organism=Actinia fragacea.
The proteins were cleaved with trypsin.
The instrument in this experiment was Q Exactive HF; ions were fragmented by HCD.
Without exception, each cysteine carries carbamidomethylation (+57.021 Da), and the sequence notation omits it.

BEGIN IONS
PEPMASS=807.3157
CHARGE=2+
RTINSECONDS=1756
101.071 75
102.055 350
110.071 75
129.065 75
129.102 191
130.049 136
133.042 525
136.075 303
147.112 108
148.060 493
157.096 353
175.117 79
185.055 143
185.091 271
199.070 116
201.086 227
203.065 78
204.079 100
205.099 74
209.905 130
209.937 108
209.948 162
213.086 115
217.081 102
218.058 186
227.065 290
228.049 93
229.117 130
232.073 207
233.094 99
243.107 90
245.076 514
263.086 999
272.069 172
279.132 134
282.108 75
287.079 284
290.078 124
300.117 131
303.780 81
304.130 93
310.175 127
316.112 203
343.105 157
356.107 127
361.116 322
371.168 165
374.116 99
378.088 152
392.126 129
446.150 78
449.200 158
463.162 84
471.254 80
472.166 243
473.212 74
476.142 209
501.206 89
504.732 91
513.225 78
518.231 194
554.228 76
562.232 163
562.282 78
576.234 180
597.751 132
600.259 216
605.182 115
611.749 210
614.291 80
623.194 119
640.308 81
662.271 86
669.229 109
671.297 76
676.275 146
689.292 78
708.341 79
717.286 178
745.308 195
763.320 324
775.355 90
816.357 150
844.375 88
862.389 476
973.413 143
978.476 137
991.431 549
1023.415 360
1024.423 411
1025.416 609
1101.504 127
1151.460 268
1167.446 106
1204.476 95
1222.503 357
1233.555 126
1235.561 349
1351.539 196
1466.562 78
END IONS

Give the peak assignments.
148.060 y(1), 263.086 y(2), 392.126 y(3), 463.162 y(4), 623.194 y(5), 185.091 b(2), 300.117 b(3), 472.166 b(5), 600.259 b(6), 763.320 b(7), 862.389 b(8), 991.431 b(9), 1151.460 b(10), 576.234 b(10)^2, 1222.503 b(11), 611.749 b(11)^2, 1351.539 b(12), 676.275 b(12)^2, 1466.562 b(13), 130.049 y(1)-H2O, 245.076 y(2)-H2O, 374.116 y(3)-H2O, 605.182 y(5)-H2O, 282.108 b(3)-H2O, 745.308 b(7)-H2O, 844.375 b(8)-H2O, 973.413 b(9)-H2O, 1204.476 b(11)-H2O, 157.096 a(2), 201.086 int(AE), 204.079 int(CA-CO), 213.086 int(PD), 229.117 int(VE), 232.073 int(CA), 272.069 int(EC-H2O), 290.078 int(EC), 316.112 int(AED), 343.105 int(ECA-H2O), 361.116 int(ECA), 476.142 int(CAED), 513.225 int(PDGDK), 102.055 imm. E, 133.042 imm. C(cam), 136.075 imm. Y

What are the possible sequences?
SPDGDKYVECAEDE - confident

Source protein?
Myotrophin-like (LOC116307112, A0A6P8J7P5, Actinia tenebrosa), residues 97 to 110.

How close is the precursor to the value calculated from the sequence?
Taking 807.3172 as the calculated m/z, the error equals -1.9 ppm.

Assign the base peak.
Identity of m/z 263.086: y(2) - the last 2 residues (DE), charge 1+.